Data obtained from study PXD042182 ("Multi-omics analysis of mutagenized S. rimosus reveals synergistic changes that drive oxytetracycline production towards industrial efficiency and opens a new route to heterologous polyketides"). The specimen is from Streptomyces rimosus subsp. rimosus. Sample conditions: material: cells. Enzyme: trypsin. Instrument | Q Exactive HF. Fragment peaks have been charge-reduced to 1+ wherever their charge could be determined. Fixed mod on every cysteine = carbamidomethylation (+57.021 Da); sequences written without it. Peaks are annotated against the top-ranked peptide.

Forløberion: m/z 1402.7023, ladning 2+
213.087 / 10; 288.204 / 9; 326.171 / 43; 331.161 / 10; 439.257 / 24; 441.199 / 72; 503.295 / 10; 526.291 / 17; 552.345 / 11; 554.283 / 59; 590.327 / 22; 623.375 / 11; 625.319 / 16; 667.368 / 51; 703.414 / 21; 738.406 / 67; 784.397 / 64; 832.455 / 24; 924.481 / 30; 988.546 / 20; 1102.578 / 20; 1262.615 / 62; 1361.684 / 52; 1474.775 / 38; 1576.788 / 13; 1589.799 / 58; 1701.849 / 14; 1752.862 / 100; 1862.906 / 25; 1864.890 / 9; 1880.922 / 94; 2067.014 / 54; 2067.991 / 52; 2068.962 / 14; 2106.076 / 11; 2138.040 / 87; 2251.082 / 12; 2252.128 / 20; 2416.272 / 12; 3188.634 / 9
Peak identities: 288.204 -> y2 | 503.295 -> y5 | 590.327 -> y6 | 703.414 -> y7 | 832.455 -> y8 | 988.546 -> y10 | 1102.578 -> y11 | 1262.615 -> y12 | 1361.684 -> y13 | 1474.775 -> y14 | 1589.799 -> y15 | 1752.862 -> y16 | 1880.922 -> y17 | 2067.014 -> y18 | 2138.040 -> y19 | 213.087 -> b2 | 326.171 -> b3 | 441.199 -> b4 | 554.283 -> b5 | 667.368 -> b6 | 738.406 -> b7 | 924.481 -> b8 | 1862.906 -> y17-H2O | 526.291 -> a5 | 439.257 -> internal PLDI | 552.345 -> internal PLDIL | 623.375 -> internal PLDILA
Proposed peptide: DPLDILAWQYDIVCNGVELSSGAIR
Chance of being right: 99%
Precursor error: +1.8 ppm; Intensity explained: 81%; Bond coverage: 19 of 24; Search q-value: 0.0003; Protein's organism: Streptomyces rimosus